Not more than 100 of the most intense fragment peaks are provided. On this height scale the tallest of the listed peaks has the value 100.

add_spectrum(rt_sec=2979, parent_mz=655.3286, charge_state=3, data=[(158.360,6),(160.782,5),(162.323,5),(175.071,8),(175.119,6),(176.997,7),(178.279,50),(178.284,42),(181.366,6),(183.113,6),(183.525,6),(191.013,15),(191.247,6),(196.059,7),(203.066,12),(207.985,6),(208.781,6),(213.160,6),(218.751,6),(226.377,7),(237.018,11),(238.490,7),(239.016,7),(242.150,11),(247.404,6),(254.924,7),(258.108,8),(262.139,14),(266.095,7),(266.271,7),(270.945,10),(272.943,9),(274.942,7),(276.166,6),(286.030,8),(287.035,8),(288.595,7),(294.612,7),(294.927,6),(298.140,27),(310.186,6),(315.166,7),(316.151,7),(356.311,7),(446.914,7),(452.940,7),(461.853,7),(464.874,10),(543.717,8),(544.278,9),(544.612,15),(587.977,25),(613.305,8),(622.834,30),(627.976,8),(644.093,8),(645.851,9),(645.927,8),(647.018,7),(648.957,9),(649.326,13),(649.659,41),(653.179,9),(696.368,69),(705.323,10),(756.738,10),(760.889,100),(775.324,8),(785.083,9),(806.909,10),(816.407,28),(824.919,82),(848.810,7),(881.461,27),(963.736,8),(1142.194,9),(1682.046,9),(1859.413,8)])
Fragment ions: 760.89 (y13^2), 824.92 (y14^2), 696.37 (y12^2), 649.66 (precursor-NH3^3), 622.83 (y11^2), 816.41 (y14-NH3^2), 298.14 (b3-H2O), 881.46 (y15^2), 587.98 (y15^3), 262.14 (y2), 649.33 (precursor-H2O^3), 203.07 (b2), 242.15 (int LQ), 175.07 (a2), 258.11 (int QE), 316.15 (b3), 213.16 (int LV)
Possible sequences:
1. DSLQEFSNANRLDLVDK: strong, 90%
PTMs: none
Molecular formula: C83H134N24O31
Calculated monoisotopic mass: 1962.9647 Da
Protein's organism: Bacillus subtilis
Observed mass: 1962.964 Da
Order taken from the database: D1-S2, S7-V15, D16-K17

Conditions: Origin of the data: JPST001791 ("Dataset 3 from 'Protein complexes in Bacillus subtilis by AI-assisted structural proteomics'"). Species of origin: Bacillus subtilis subsp. subtilis str. 168. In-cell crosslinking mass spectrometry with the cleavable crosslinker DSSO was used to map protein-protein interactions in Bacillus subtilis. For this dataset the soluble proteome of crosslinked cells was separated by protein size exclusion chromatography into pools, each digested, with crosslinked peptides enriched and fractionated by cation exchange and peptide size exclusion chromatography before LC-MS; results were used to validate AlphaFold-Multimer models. Sample details: strain: 168; material: cells, soluble proteome; treatment: in-cell crosslinking with DSSO; extract: crosslinked peptides enriched by cation exchange and size exclusion chromatography. The peptides result from digestion with trypsin. The instrument was Orbitrap Fusion Lumos.